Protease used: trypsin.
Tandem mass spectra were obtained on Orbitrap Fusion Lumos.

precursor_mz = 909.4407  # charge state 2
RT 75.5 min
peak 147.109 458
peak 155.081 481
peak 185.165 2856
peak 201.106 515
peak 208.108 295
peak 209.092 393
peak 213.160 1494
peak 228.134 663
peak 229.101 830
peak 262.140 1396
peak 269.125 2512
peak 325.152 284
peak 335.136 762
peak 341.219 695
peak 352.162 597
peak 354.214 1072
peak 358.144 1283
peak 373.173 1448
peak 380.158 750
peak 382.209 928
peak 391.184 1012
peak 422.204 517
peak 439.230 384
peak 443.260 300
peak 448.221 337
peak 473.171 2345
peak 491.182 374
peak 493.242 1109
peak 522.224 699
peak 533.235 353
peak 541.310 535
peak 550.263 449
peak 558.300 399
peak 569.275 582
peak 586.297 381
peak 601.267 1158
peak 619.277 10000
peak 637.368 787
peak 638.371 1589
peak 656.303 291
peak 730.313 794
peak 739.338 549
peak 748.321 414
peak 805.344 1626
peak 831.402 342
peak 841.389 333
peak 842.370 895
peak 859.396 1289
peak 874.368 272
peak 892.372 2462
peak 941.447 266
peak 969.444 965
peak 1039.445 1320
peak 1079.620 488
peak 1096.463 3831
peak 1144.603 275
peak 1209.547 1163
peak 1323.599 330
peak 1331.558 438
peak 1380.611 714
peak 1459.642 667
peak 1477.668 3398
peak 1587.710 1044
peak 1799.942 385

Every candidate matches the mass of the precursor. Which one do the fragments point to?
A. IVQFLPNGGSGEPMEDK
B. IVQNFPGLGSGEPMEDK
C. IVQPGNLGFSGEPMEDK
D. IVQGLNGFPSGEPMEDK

C

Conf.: very high
Marked peaks: 262.14 -> y2, 391.18 -> y3, 522.22 -> y4, 619.28 -> y5, 748.32 -> y6, 805.34 -> y7, 892.37 -> y8, 1039.45 -> y9, 1096.46 -> y10, 1209.55 -> y11, 1323.60 -> y12, 1380.61 -> y13, 1477.67 -> y14, 739.34 -> y14++, 213.16 -> b2, 341.22 -> b3, 373.17 -> y3-H2O, 601.27 -> y5-H2O, 730.31 -> y6-H2O, 874.37 -> y8-H2O, 1459.64 -> y14-H2O, 1587.71 -> y15-H2O, 185.17 -> a2, 155.08 -> internal PG, 201.11 -> internal PM-CO, 228.13 -> internal VQ, 229.10 -> internal PM, 269.13 -> internal PGN, 358.14 -> internal EPM, 382.21 -> internal VQPG, 439.23 -> internal PGNLG, 473.17 -> internal PMED, 586.30 -> internal PGNLGF